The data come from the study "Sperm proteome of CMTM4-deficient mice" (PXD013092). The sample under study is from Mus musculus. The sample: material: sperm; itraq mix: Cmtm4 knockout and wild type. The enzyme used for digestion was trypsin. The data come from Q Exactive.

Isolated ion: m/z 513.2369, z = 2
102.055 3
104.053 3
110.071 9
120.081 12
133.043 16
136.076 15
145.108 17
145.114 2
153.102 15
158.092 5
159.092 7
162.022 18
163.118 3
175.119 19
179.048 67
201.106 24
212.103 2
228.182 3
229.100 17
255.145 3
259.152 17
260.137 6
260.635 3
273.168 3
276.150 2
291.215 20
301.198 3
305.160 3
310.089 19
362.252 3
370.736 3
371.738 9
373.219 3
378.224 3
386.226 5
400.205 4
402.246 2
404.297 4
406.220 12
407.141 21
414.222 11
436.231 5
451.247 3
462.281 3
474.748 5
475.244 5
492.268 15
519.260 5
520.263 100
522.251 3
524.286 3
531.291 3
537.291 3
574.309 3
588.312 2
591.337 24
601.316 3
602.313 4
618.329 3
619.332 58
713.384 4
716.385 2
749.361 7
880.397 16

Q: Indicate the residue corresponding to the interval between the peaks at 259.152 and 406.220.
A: The interval measures 147.068 and matches phenylalanine (F), residue mass 147.068.

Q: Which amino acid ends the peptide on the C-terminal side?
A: Cysteine, symbol C.

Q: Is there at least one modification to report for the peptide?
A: Yes, list an iTRAQ 4-plex tag on the N-terminus and carbamidomethylation on C7.

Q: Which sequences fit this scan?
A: (+144.10)-NFNVPMC(+57.02) (confidence 0.99)

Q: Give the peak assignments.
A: {"y1": 179.05, "y2": 310.09, "y3": 407.14, "b1": 259.15, "b2": 406.22, "b3": 520.26, "b4": 619.33, "b5": 716.39, "b4-H2O": 601.32, "a2": 378.22, "a3": 492.27, "a4": 591.34, "int. PM-CO": 201.11, "int. PM": 229.10, "Imm-M": 104.05, "Imm-F": 120.08, "Imm-C(cam)": 133.04, "tag ion": 145.11}

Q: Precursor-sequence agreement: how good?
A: Calculated m/z: 513.2369; error: 0.0 ppm.

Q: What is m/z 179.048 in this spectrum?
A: m/z 179.048 represents y1, namely the last residue (C), charge 1+.

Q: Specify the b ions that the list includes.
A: b1, b2, b3, b4 and b5.

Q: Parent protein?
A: Succinyl-CoA:3-ketoacid coenzyme A transferase 2A, mitochondrial (Oxct2a, Q9JJN4), residues 229 to 235 (not unique: other genes encoding it, 1).